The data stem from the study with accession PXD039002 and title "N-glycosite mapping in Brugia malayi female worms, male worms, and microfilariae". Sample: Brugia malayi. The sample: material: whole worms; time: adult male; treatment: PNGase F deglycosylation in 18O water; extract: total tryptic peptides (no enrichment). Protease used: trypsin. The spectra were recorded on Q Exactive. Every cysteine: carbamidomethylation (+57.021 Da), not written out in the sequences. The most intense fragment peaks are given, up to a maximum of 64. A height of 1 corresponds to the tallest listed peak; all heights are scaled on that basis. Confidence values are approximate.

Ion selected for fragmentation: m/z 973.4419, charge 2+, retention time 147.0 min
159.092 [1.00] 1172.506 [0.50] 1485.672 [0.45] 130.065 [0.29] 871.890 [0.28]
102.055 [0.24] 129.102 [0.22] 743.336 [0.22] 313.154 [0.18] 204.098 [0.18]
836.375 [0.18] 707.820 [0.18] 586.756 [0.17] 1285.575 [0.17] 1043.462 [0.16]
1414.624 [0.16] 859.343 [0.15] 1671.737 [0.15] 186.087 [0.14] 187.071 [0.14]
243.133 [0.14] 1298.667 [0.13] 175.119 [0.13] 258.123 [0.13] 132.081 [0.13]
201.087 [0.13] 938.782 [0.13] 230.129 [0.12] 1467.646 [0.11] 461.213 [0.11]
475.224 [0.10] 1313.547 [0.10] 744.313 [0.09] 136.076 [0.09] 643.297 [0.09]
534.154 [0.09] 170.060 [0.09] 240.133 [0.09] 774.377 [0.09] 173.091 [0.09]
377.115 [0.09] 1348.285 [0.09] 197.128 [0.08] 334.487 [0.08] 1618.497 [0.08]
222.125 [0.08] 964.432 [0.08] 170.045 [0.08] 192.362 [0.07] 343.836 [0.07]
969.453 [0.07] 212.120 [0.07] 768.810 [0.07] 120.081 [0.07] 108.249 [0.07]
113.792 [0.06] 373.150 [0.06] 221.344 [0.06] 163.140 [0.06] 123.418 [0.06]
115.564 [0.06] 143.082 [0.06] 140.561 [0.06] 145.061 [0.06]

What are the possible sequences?
KQQEDDDLAELEAWANA
Certainty: 99%

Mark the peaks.
- 204.098: y2
- 461.213: y4
- 774.377: y7
- 744.313: b6
- 859.343: b7
- 1043.462: b9
- 1172.506: b10
- 586.756: b10 2+
- 1285.575: b11
- 643.297: b11 2+
- 1414.624: b12
- 707.820: b12 2+
- 1485.672: b13
- 743.336: b13 2+
- 1671.737: b14
- 836.375: b14 2+
- 871.890: b15 2+
- 186.087: y2-H2O
- 187.071: y2-NH3
- 240.133: b2-NH3
- 1467.646: b13-H2O
- 964.432: parent-H2O 2+
- 173.091: internal AE-CO
- 201.087: internal AE
- 230.129: internal AW-CO
- 243.133: internal EL
- 258.123: internal AW
- 102.055: immonium E
- 159.092: immonium W

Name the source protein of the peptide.
Bm2970 (bma-vps-32.1, A0A0K0J890), residues 211 to 227.

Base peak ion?
The m/z 159.092 peak is immonium W, meaning the immonium ion of tryptophan.

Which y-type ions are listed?
y2, y4 and y7.